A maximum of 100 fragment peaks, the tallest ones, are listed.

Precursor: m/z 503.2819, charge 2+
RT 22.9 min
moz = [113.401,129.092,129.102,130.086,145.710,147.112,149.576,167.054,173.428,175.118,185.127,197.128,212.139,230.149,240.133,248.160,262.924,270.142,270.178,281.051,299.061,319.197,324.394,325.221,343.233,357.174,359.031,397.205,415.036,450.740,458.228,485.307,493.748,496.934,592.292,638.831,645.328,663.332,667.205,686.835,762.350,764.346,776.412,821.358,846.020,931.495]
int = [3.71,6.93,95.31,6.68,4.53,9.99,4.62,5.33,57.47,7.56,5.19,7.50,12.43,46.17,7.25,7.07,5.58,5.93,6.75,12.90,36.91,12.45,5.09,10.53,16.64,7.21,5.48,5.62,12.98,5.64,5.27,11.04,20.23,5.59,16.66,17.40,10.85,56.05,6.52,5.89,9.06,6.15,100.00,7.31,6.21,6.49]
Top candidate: TKLASADATK (confidence 0.99)
Mods: none
Chemical formula: C42H76N12O16
Theoretical neutral mass: 1004.5502 Da
Error: -1.0 ppm
Matched intensity: 54%
Observed mass: 1004.549 Da
Fragment ions: 147.112 = y1+ +K | 248.160 = y2+ +T | 319.197 = y3+ +A | 592.292 = y6+ +SAD | 663.332 = y7+ +A | 776.412 = y8+ +L | 230.149 = b2+ +TK | 343.233 = b3+ +L | 129.102 = y1-H2O+ | 130.086 = y1-NH3+ | 212.139 = b2-H2O+ | 325.221 = b3-H2O+ | 185.127 = int. LA

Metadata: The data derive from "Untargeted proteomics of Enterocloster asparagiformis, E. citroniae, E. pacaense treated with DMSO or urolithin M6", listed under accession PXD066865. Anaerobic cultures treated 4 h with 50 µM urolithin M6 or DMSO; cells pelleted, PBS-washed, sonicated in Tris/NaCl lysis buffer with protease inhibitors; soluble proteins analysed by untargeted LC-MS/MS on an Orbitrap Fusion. Recorded for this sample: material: cell lysate; treatment: vehicle (DMSO); time: 4 h. Cleaved with trypsin. MS/MS acquired on Orbitrap Fusion.